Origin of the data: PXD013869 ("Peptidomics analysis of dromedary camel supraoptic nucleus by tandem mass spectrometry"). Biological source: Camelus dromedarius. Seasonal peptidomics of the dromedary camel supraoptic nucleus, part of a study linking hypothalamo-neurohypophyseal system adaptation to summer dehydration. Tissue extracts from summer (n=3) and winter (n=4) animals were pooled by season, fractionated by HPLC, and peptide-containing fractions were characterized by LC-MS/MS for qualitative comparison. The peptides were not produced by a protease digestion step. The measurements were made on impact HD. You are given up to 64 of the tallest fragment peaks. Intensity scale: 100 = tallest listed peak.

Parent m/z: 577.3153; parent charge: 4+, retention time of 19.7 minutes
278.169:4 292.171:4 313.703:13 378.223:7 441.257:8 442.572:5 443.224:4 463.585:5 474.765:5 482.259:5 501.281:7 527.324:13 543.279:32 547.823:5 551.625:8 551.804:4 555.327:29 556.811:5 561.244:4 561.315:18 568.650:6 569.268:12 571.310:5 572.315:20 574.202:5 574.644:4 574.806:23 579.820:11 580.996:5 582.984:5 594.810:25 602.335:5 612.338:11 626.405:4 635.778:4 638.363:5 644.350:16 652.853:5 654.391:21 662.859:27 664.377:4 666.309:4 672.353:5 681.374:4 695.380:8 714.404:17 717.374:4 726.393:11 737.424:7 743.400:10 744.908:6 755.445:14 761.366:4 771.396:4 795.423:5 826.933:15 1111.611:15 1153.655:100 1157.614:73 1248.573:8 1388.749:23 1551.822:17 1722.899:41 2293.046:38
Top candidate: VIRDAVTYTEHAKRKTVTAM(ox)
Estimated probability: 85%
Other contenders: something else (15%)
Modified residues: oxidation on M20
Elemental formula: C99H168N30O31S
Calculated monoisotopic mass: 2305.2213 Da
Explained intensity: 30%
Cleavages seen: 7 of 19
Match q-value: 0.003
Order not shown by the fragments: V1-A5, H11-A19
Fragment ions:
579.820: y10^2+
644.350: y11^2+
1388.749: y12
463.585: y12^3+
1551.822: y13
826.933: y14^2+
551.625: y14^3+
555.327: b5
278.169: b5^2+
654.391: b6
755.445: b7
378.223: b7^2+
574.806: b10^2+
714.404: b19^3+
547.823: y10-CH4SO^2+
571.310: y10-NH3^2+
737.424: b7-H2O
501.281: b9-H2O^2+
626.405: a6
561.315: precursor-CH4SO^4+